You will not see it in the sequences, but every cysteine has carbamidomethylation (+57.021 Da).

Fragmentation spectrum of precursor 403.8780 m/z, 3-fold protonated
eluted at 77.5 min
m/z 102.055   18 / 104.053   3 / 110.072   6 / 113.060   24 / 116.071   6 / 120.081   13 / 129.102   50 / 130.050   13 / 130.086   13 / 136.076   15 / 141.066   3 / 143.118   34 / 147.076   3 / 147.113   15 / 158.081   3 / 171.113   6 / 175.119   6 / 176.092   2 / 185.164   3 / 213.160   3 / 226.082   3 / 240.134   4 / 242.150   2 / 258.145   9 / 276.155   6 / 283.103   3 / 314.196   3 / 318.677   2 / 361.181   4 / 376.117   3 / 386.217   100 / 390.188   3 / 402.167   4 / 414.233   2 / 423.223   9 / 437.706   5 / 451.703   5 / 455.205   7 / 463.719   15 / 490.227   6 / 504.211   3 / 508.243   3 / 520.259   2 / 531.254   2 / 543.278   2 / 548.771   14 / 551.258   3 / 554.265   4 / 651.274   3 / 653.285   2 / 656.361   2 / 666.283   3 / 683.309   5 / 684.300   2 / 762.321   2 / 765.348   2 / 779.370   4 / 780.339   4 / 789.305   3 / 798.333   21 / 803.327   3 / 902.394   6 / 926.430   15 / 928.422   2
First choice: LGIKDEMFEK
Chance of being right: 99%
Molecular formula: C54H88N12O17S; Calculated mass: 1208.6111 Da; Mass error: +0.9 ppm; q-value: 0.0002; Measured neutral mass: 1208.612 Da
What each peak is: y1 = 147.113 | y2 = 276.155 | y3 = 423.223 | y4 = 554.265 | y5 = 683.309 | y6 = 798.333 | y7 = 926.430 | y7++ = 463.719 | y8++ = 520.259 | y9++ = 548.771 | b2 = 171.113 | b6 = 656.361 | y1-H2O = 129.102 | y1-NH3 = 130.086 | y2-H2O = 258.145 | y5-NH3 = 666.283 | y7-NH3++ = 455.205 | a2 = 143.118 | int DEM = 376.117 | int GIKD = 414.233 | int KDEM = 504.211 | imm. E = 102.055 | imm. M = 104.053 | imm. F = 120.081

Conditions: Digestion of the proteins employed trypsin. Spectra from Q Exactive HF, fragmentation method HCD.